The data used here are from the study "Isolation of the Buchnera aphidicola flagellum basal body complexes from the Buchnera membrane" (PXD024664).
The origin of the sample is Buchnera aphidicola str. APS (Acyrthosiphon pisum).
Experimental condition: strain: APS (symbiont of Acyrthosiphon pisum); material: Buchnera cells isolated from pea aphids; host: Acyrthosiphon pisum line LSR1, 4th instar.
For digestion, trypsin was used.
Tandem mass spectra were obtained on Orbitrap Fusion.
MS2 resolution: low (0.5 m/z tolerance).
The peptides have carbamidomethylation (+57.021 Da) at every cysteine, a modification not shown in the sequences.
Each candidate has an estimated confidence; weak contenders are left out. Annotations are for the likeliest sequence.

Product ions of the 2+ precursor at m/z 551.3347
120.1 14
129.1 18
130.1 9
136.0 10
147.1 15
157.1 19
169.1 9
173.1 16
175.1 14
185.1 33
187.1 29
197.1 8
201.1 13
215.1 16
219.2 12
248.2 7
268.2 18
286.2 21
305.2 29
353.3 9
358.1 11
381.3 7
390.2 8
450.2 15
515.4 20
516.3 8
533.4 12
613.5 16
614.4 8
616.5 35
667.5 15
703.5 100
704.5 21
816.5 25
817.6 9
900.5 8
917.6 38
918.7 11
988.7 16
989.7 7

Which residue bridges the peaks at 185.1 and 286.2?
That is a gap of 101.1, so it matches threonine (T) (residue mass 101.0).

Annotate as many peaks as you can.
y1 175.1
y5 515.4
y6 616.5
y7 703.5
y8 816.5
y9 917.6
y10 988.7
b2 185.1
b3 286.2
y9-17 900.5
b3-18 268.2
b4-18 381.3
a2 or y1-18 157.1
y5 isotope 516.3
y7 isotope 704.5
y8 isotope 817.6
y9 isotope 918.7
y10 isotope 989.7

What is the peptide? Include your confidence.
LATLSTGAIVR
Match probability: 99%